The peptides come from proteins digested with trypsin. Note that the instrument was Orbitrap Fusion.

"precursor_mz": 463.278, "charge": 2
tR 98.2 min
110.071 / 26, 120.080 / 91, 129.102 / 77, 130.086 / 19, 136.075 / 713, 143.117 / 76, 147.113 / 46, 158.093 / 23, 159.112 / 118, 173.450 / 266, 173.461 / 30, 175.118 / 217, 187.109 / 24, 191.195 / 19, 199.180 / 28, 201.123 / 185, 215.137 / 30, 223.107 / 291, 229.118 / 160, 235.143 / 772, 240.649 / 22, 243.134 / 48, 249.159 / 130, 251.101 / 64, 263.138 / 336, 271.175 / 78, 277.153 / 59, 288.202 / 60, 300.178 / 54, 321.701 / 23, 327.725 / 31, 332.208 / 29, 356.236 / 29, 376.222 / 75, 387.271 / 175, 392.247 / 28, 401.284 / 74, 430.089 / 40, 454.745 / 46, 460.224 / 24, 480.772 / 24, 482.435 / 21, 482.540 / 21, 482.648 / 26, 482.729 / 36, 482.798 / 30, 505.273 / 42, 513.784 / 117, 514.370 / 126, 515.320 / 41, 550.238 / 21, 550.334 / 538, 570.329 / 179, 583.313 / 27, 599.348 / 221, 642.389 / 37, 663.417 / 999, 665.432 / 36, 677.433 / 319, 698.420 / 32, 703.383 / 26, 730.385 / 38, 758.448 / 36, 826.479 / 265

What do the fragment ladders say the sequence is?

The precursor is at m/z 463.278, its charge is 2+, and its neutral mass is 924.541 Da.

y ladder from the C-terminus, baseline water + proton = 19.018:
y1 175.118: +156.100 = R
y2 288.202: +113.084 = L/I
y3 387.271: +99.069 = V
y4 550.334: +163.063 = Y
y5 663.417: +113.083 = L/I
y6 826.479: +163.062 = Y
Spacing between the final y ion and MH+: 99.07 = V

b-ion series, N-terminus onward, starting at 1.007 (a proton):
b2 263.138: +262.131 = maybe V + Y; order not shown
b3 376.222: +113.084 = L/I

matched_peptide = VYLYVLR; calculated_mass = 924.543 Da. These steps cannot tell L from I.

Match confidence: 0.99
Annotated peaks: 175.118 is y1+ +R | 288.202 is y2+ +L | 387.271 is y3+ +V | 550.334 is y4+ +Y | 663.417 is y5+ +L | 826.479 is y6+ +Y | 263.138 is b2+ +VY | 376.222 is b3+ +L | 158.093 is y1-NH3+ | 271.175 is y2-NH3+ | 235.143 is a2+ | 249.159 is int. YL-CO | 277.153 is int. YL | 136.075 is Imm-Y